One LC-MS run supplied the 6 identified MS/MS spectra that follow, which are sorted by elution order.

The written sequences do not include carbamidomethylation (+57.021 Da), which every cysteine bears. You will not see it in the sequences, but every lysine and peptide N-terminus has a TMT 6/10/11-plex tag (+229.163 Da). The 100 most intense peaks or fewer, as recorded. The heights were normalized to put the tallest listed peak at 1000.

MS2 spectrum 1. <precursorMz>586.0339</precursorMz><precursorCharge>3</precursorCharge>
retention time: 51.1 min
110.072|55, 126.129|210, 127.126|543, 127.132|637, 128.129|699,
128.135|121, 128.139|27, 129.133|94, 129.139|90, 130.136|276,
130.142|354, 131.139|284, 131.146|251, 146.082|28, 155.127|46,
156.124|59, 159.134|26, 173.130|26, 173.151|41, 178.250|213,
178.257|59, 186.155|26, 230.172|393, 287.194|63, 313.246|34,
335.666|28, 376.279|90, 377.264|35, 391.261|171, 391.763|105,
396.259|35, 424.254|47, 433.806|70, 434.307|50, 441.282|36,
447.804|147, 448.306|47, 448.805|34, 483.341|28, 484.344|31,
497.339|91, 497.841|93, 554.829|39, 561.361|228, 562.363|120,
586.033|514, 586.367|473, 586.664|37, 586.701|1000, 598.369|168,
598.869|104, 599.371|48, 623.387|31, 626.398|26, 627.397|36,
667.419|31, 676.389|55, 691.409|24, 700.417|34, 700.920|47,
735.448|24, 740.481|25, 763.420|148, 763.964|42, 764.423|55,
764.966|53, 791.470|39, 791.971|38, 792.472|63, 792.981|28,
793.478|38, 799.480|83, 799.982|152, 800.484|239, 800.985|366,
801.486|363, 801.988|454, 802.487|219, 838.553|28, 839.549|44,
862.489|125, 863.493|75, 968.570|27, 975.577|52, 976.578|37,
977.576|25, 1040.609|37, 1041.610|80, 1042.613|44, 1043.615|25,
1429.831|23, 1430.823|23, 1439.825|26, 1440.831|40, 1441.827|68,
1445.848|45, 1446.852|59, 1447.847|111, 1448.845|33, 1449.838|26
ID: GHKIVSDGQK
Probability correct: 99%
Could also be: none
Formula: C69[13C]12H137N18[15N]3O21; Neutral mass: 1755.080 Da; Residues whose order the peaks leave open: G8-Q9
Labelled peaks: 110.072: immonium H | 126.129: reporter | 127.126: reporter | 127.132: reporter | 128.129: reporter | 128.135: reporter | 128.139: reporter | 129.133: reporter | 129.139: reporter | 130.136: reporter | 130.142: reporter | 131.139: reporter | 131.146: reporter | 230.172: cleaved tag | 287.194: b1 | 376.279: y1 | 391.261: b3^2 | 391.763: b3^2 13C | 396.259: a2 | 424.254: b2 | 447.804: b4^2 | 448.306: b4^2 13C | 448.805: b4^2 13C2 | 497.339: b5^2 | 497.841: b5^2 13C | 561.361: y3 | 562.363: y3 13C | 586.033: parent^3 | 586.367: parent^3 13C | 598.369: b7^2 | 598.869: b7^2 13C | 599.371: b7^2 13C2 | 676.389: y4 | 735.448: y9^2 | 763.420: y5 | 764.423: y5 13C | 862.489: y6 | 863.493: y6 13C | 975.577: y7 | 976.578: y7 13C | 977.576: y7 13C2

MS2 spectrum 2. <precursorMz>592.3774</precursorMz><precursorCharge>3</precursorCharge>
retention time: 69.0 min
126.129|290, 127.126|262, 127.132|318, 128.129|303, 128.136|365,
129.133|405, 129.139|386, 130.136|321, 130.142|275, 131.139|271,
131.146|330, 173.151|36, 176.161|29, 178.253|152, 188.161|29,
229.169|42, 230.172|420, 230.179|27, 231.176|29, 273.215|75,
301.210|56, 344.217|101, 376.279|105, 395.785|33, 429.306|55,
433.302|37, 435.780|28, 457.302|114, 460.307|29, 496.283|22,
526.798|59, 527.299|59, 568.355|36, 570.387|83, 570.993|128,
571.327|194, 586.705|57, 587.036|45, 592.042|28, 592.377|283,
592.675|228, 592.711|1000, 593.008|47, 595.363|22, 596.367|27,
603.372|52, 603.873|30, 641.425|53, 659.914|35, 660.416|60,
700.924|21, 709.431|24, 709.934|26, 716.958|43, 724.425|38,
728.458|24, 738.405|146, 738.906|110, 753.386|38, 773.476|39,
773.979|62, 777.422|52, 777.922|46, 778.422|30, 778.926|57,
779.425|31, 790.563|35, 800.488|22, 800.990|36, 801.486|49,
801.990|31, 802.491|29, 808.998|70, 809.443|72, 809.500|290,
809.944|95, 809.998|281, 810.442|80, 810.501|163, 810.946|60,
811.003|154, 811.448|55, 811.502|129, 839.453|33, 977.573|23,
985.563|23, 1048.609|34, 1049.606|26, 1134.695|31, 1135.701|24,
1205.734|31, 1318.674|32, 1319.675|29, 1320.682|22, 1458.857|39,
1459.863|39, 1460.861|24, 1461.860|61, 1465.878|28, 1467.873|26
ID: NLLASQEGKK
Probability correct: 98%
Could also be: none
Formula: C70[13C]12H142N17[15N]3O22; Neutral mass: 1774.110 Da; Residues whose order the peaks leave open: G8-K9
Labelled peaks: 126.129: reporter | 127.126: reporter | 127.132: reporter | 128.129: reporter | 128.136: reporter | 129.133: reporter | 129.139: reporter | 130.136: reporter | 130.142: reporter | 131.139: reporter | 131.146: reporter | 230.172: cleaved tag | 231.176: cleaved tag 13C | 344.217: b1 | 376.279: y1 | 395.785: y3^2 | 429.306: a2 | 457.302: b2 | 460.307: y4^2 | 570.387: b3 | 586.705: parent-NH3^3 | 587.036: parent-NH3^3 13C | 592.377: parent^3 | 603.372: y7^2 | 603.873: y7^2 13C | 641.425: b4 | 659.914: y8^2 | 728.458: b5 | 790.563: y3 | 985.563: b7 | 1134.695: y6 | 1135.701: y6 13C | 1205.734: y7

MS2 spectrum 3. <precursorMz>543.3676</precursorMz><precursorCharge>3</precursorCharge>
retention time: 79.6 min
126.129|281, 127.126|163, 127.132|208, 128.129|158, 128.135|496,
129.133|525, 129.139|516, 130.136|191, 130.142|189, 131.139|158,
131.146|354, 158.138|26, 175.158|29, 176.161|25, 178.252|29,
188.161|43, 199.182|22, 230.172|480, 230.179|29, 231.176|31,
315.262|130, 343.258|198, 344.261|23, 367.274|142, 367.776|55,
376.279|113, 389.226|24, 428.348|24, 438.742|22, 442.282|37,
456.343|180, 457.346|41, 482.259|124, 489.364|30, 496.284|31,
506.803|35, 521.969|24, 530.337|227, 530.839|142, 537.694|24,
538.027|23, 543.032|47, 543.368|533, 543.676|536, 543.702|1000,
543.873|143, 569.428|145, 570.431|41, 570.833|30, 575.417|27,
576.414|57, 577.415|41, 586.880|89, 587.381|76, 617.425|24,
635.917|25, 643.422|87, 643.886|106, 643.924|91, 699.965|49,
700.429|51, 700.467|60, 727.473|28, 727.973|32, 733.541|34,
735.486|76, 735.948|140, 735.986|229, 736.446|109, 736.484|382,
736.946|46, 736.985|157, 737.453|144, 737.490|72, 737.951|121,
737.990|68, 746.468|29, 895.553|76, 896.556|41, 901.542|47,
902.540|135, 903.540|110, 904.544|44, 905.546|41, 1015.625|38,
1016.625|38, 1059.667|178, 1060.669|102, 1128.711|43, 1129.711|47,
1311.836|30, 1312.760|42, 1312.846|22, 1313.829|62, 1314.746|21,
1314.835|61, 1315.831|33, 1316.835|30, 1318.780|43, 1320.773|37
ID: IILPNDKK
Probability correct: 99%
Could also be: none
Formula: C67[13C]12H137N14[15N]3O18; Neutral mass: 1627.081 Da; Residues whose order the peaks leave open: P4-D6
Labelled peaks: 126.129: reporter | 127.126: reporter | 127.132: reporter | 128.129: reporter | 128.135: reporter | 129.133: reporter | 129.139: reporter | 130.136: reporter | 130.142: reporter | 131.139: reporter | 131.146: reporter | 230.172: cleaved tag | 231.176: cleaved tag 13C | 315.262: a1 | 343.258: b1 | 344.261: b1 13C | 367.274: y2^2 | 367.776: y2^2 13C | 376.279: y1 | 428.348: a2 | 456.343: b2 | 457.346: b2 13C | 530.337: y5^2 | 530.839: y5^2 13C | 537.694: parent-NH3^3 | 538.027: parent-NH3^3 13C | 543.368: parent^3 | 543.702: parent^3 13C | 569.428: b3 | 570.431: b3 13C | 586.880: y6^2 | 587.381: y6^2 13C | 643.422: y7^2 | 643.924: y7^2 13C | 733.541: y2 | 895.553: b6 | 896.556: b6 13C | 1059.667: y5 | 1060.669: y5 13C

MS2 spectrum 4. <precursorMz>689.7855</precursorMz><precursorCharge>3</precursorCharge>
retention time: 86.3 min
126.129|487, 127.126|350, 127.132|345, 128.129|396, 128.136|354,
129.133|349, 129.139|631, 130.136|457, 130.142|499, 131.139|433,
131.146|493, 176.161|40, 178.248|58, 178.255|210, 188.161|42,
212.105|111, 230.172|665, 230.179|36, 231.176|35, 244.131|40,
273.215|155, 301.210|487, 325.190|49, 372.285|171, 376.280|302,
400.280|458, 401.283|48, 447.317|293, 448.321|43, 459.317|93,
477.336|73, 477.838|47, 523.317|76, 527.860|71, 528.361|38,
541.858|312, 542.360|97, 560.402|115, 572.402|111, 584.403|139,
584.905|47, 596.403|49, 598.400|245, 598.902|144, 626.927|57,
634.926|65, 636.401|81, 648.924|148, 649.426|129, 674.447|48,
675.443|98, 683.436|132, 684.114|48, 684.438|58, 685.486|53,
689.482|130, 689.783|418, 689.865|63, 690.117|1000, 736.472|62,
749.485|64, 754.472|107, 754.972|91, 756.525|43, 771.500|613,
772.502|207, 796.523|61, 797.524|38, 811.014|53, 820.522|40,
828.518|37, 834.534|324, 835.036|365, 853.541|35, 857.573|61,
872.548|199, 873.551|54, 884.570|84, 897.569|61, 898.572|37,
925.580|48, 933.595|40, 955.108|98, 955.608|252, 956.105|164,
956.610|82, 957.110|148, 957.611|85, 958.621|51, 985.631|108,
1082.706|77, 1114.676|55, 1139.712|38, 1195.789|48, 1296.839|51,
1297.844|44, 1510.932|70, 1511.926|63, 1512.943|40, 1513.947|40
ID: AVPVKEITPNIAK
Probability correct: 99%
Could also be: none
Formula: C87[13C]12H170N19[15N]3O24; Neutral mass: 2066.335 Da; Residues whose order the peaks leave open: P3-V4
Labelled peaks: 126.129: reporter | 127.126: reporter | 127.132: reporter | 128.129: reporter | 128.136: reporter | 129.133: reporter | 129.139: reporter | 130.136: reporter | 130.142: reporter | 131.139: reporter | 131.146: reporter | 212.105: int. PN | 230.172: cleaved tag | 231.176: cleaved tag 13C | 273.215: a1 | 301.210: b1 | 325.190: int. PNI | 372.285: a2 | 376.280: y1 | 400.280: b2 | 401.283: b2 13C | 447.317: y2 | 448.321: y2 13C | 477.336: b5^2 | 477.838: b5^2 13C | 541.858: b6^2 | 542.360: b6^2 13C | 560.402: y3 | 596.403: b4 | 598.400: b7^2 | 598.902: b7^2 13C | 648.924: b8^2 | 649.426: b8^2 13C | 674.447: y4 | 683.436: int. PVKE | 684.114: parent-NH3^3 | 684.438: int. PVKE 13C | 689.783: parent^3 | 690.117: parent^3 13C | 736.472: y9^2 | 754.472: b10^2 | 754.972: b10^2 13C | 771.500: y5 | 772.502: y5 13C | 796.523: int. PVKEI | 797.524: int. PVKEI 13C | 811.014: b11^2 | 834.534: y11^2 | 835.036: y11^2 13C | 872.548: y6 | 873.551: y6 13C | 897.569: int. PVKEIT | 898.572: int. PVKEIT 13C | 985.631: y7 | 1082.706: b6 | 1114.676: y8 | 1195.789: b7 | 1296.839: b8 | 1297.844: b8 13C

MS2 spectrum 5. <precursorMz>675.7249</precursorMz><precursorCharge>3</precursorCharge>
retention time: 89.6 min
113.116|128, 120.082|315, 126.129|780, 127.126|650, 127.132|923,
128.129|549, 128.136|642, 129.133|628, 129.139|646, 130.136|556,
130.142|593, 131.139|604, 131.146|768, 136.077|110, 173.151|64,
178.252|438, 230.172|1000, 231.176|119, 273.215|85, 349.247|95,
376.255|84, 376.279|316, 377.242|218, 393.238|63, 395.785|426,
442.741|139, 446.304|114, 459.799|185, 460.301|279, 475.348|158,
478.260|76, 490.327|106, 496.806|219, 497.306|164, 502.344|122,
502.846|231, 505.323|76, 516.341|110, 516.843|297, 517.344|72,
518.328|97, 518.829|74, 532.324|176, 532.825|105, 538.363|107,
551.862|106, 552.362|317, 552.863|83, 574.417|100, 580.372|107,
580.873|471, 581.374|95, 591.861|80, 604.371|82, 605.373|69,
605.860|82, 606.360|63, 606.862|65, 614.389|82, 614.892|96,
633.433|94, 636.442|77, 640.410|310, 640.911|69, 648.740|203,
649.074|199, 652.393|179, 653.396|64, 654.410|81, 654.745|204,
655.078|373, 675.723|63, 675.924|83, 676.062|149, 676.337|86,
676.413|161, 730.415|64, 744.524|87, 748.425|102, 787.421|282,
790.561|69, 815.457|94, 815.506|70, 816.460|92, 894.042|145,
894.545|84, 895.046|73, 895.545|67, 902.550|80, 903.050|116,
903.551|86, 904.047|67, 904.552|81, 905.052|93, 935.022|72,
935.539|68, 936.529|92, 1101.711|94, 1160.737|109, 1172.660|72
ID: KFSGNAFYFEK
Probability correct: 90%
Could also be: none
Formula: C89[13C]12H148N17[15N]3O23; Neutral mass: 2024.153 Da; Residues whose order the peaks leave open: K1-N5
Labelled peaks: 120.082: immonium F | 126.129: reporter | 127.126: reporter | 127.132: reporter | 128.129: reporter | 128.136: reporter | 129.133: reporter | 129.139: reporter | 130.136: reporter | 130.142: reporter | 131.139: reporter | 131.146: reporter | 136.077: immonium Y | 230.172: cleaved tag | 231.176: cleaved tag 13C | 376.279: y1 | 496.806: b5^2 | 497.306: b5^2 13C | 505.323: y2 | 532.324: b6^2 | 532.825: b6^2 13C | 605.860: b7^2 | 606.360: b7^2 13C | 606.862: b7^2 13C2 | 652.393: y3 | 653.396: y3 13C | 675.723: parent^3 | 676.062: parent^3 13C | 815.457: y4 | 816.460: y4 13C

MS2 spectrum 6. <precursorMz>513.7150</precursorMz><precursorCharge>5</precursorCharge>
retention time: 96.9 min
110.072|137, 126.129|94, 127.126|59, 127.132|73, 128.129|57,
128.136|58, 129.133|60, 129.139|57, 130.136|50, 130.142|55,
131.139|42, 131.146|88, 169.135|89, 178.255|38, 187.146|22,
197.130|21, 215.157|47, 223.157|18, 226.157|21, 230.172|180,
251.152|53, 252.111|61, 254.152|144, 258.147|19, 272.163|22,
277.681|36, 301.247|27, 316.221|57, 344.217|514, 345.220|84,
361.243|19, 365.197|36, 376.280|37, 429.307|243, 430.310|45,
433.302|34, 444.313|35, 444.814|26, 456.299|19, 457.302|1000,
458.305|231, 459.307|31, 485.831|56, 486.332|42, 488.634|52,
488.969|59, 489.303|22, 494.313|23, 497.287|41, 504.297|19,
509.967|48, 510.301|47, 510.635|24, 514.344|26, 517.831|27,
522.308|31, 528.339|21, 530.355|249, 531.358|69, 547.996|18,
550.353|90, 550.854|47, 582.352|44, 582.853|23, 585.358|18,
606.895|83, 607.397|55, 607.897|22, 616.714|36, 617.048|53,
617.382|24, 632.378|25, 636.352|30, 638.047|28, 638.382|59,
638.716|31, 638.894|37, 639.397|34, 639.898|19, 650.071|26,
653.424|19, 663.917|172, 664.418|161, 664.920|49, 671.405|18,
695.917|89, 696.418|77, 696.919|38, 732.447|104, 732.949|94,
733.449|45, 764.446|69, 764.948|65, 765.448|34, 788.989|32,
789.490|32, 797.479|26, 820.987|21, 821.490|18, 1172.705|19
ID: NIPVGTLLHNIEM[+15.9949]KPGK
Probability correct: 99%
Could also be: none
Formula: C107[13C]12H201N26[15N]3O30S; Neutral mass: 2563.539 Da; Residues whose order the peaks leave open: P3-V4, G5-T6
Labelled peaks: 110.072: immonium H | 126.129: reporter | 127.126: reporter | 127.132: reporter | 128.129: reporter | 128.136: reporter | 129.133: reporter | 129.139: reporter | 130.136: reporter | 130.142: reporter | 131.139: reporter | 131.146: reporter | 169.135: int. PV-CO | 197.130: int. PV | 223.157: int. LH-CO | 230.172: cleaved tag | 251.152: int. LH | 252.111: int. HN | 254.152: int. PVG | 258.147: int. VGT | 272.163: int. GTL | 316.221: a1 | 344.217: b1 | 345.220: b1 13C | 365.197: int. LHN | 376.280: y1 | 429.307: a2 | 430.310: a2 13C | 433.302: y2 | 444.313: y4^2 | 444.814: y4^2 13C | 457.302: b2 | 458.305: b2 13C | 459.307: b2 13C2 | 485.831: y5-CH4SO^2 | 486.332: y5-CH4SO^2 13C | 509.967: y9^3 | 510.301: y9^3 13C | 510.635: y9^3 13C2 | 517.831: y5^2 | 530.355: y3 | 531.358: y3 13C | 550.353: y6-CH4SO^2 | 550.854: y6-CH4SO^2 13C | 582.352: y6^2 | 582.853: y6^2 13C | 585.358: y11^3 | 606.895: y7-CH4SO^2 | 607.397: y7-CH4SO^2 13C | 607.897: y7-CH4SO^2 13C2 | 638.047: y13^3 | 638.382: y13^3 13C | 638.716: y13^3 13C2 | 638.894: y7^2 | 639.397: y7^2 13C | 639.898: y7^2 13C2 | 653.424: b4 | 663.917: y8-CH4SO^2 | 664.418: y8-CH4SO^2 13C | 664.920: y8-CH4SO^2 13C2 | 695.917: y8^2 | 696.418: y8^2 13C | 696.919: y8^2 13C2 | 732.447: y9-CH4SO^2 | 732.949: y9-CH4SO^2 13C | 733.449: y9-CH4SO^2 13C2 | 764.446: y9^2 | 764.948: y9^2 13C | 765.448: y9^2 13C2 | 788.989: y10-CH4SO^2 | 789.490: y10-CH4SO^2 13C | 820.987: y10^2 | 821.490: y10^2 13C

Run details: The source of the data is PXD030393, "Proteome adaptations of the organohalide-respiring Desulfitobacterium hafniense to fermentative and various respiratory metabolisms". Sample source (organism): Desulfitobacterium hafniense DCB-2. Digestion protease: trypsin. The mass spectrometer used was Orbitrap Fusion Lumos, with HCD as the fragmentation method.